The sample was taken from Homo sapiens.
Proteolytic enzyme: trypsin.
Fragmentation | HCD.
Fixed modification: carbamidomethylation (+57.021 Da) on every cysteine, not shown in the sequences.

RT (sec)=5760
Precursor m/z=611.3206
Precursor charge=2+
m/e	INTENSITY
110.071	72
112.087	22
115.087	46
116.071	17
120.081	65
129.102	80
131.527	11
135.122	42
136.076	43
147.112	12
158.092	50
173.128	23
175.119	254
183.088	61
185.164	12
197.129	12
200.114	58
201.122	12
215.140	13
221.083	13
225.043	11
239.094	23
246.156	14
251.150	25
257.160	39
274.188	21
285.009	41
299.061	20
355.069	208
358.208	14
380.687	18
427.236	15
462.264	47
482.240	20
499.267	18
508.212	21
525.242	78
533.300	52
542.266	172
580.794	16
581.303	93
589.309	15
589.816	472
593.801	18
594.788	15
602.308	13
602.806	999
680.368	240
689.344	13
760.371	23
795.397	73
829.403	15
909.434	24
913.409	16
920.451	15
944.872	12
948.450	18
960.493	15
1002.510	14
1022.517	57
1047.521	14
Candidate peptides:
1. [+43.0058]-RLNDFASTVR (99%)
Molecular formula: C51H84N18O17; Precursor error: +0.4 ppm; Matched intensity: 62%; Taxon: Homo sapiens; Precursor neutral mass: 1220.627 Da
Ion assignments: 112.087 [immonium R-NH3]; 120.081 [immonium F]; 158.092 [y1-NH3]; 173.128 [int. TV-CO]; 175.119 [y1]; 200.114 [b1]; 201.122 [int. TV]; 257.160 [y2-NH3]; 274.188 [y2]; 358.208 [y3-NH3]; 380.687 [b6(2+)]; 427.236 [b3]; 462.264 [y4]; 525.242 [b4-NH3]; 533.300 [y5]; 542.266 [b4]; 602.308 [prec-H2O(2+)]; 602.806 [prec-NH3(2+)]; 680.368 [y6]; 689.344 [b5]; 760.371 [b6]; 795.397 [y7]; 829.403 [b7-H2O]; 909.434 [y8]; 920.451 [a8]; 948.450 [b8]; 1022.517 [y9]; 1047.521 [b9]